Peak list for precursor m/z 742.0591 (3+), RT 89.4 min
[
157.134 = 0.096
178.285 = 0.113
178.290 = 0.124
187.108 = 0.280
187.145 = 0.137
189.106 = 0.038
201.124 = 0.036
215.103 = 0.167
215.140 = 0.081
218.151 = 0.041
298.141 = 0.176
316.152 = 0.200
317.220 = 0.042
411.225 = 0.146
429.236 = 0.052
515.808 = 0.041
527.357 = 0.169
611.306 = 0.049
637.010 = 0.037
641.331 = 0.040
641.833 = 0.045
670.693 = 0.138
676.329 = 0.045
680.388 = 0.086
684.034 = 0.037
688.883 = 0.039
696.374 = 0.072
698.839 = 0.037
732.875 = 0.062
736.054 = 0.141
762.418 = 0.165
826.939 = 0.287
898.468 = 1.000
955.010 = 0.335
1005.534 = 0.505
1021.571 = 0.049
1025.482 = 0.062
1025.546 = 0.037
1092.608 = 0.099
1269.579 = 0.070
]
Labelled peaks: 218.151: y2+, 317.220: y3+, 527.357: y5+, 1021.571: y9+, 1092.608: y10+, 688.883: y13++, 762.418: y14++, 826.939: y15++, 898.468: y16++, 955.010: y17++, 637.010: y17+++, 1005.534: y18++, 670.693: y18+++, 215.103: b2+, 316.152: b3+, 429.236: b4+, 201.124: y2-NH3+, 298.141: b3-H2O+, 411.225: b4-H2O+, 187.108: a2+, 736.054: p-H2O+++, 187.145: int. TI-CO, 215.140: int. TI
Peptide: DVTIE[Methyl]EFNAVAHELDPIVAK (prob. 80%) or DVTIEE[Methyl]FNAVAHELDPIVAK (prob. 10%)
Too few site-determining ions to place the modification firmly.
Taxon: Escherichia coli

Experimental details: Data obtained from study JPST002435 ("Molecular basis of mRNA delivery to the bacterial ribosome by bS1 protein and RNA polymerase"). The analysed material came from Escherichia coli. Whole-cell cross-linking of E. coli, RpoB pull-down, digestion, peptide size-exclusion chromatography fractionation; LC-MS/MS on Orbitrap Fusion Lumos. Recorded for this sample: fraction: peptide SEC fraction 8. Cleaved with trypsin. The peptide ions were fragmented by HCD; the mass spectrometer was Orbitrap Fusion Lumos.